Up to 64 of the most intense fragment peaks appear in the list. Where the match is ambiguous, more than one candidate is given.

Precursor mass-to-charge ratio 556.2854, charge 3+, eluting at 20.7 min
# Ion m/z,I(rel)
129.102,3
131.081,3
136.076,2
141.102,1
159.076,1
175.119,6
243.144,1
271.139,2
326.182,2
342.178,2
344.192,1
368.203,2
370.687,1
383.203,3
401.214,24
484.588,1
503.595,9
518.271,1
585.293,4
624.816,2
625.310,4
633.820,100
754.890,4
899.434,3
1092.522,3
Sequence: SAK(+114.04)PGGRPFGGPPGDR [90%]
Mods: a diglycine remnant of ubiquitin on K3; Measured neutral mass: 1665.834 Da
Assigned peaks:
| m/z | ion |
|---|---|
| 633.820 | y13++ |
| 401.214 | b3 |
| 503.595 | y14+++ |
| 175.119 | y1 |
| 585.293 | y12++ |
| 754.890 | y14++ |
| 625.310 | y13-NH3++ |
| 131.081 | a2 |
| 899.434 | y9 |
| 383.203 | b3-H2O |
| 624.816 | y13-H2O++ |
| 368.203 | int(PGGR) |
| 271.139 | y5++ |
| 159.076 | b2 |

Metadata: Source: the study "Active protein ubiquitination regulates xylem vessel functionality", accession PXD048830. The biological source of the sample is Arabidopsis thaliana. Experimental condition: material: seedling; treatment: dexamethasone (DEX); dose: 10 uM; time: 6 h; medium: Murashige and Skoog medium; extract: ubiquitin remnant (K-ε-GG) peptide immunoprecipitation. Peptides were generated by digestion with trypsin. The spectra come from Q Exactive Plus, and fragmentation was by HCD.